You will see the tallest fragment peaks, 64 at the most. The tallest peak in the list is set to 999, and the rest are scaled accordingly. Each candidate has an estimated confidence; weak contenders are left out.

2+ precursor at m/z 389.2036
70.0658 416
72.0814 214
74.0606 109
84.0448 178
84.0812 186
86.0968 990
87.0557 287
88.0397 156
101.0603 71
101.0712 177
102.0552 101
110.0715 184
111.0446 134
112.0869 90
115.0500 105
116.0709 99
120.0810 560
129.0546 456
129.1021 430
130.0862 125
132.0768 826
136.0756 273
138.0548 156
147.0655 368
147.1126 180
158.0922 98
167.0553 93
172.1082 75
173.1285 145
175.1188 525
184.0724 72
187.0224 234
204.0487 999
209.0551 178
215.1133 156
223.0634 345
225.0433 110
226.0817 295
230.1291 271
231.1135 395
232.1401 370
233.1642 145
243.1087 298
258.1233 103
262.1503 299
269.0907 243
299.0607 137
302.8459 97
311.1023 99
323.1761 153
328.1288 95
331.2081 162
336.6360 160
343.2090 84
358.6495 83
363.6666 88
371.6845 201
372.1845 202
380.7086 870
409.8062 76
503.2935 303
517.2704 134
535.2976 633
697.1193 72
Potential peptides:
1. NQFGVGR, strong, 95%
Modifications: none
Monoisotopic mass: 776.3929 Da
Intensity explained: 25%
Bond coverage: 4 of 6
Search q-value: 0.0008
Source protein: Crystallin beta-gamma domain containing 1 (Crybg1, A0A0G2JG52)
Residues: 573-579
Order taken from the database: N1-Q2, F3-G4
Annotated peaks:
* 535.2976 = y5
* 120.0810 = imm(F)
* 175.1188 = y1
* 232.1401 = y2
* 243.1087 = b2
* 226.0817 = b2-NH3
* 87.0557 = a1
* 72.0814 = imm(V)
* 84.0448 = imm(Q-NH3)
* 101.0712 = imm(Q)
* 331.2081 = y3
* 215.1133 = a2
* 158.0922 = y1-NH3
* 112.0869 = imm(R-NH3)

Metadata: In terms of species, the sample is from Mus musculus. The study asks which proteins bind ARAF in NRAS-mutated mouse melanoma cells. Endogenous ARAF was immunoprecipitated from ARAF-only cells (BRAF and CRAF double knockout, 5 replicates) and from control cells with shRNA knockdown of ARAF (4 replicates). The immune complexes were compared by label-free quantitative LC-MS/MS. Conditions of this sample: strain: NRAS-mutated mouse melanoma cells; material: cultured melanoma cells; medium: HAM F-12 with 10% fetal bovine serum; extract: anti-ARAF immunoprecipitation, on-bead tryptic digest. Proteolysis: trypsin. Instrument and fragmentation method: Q Exactive HF-X, HCD.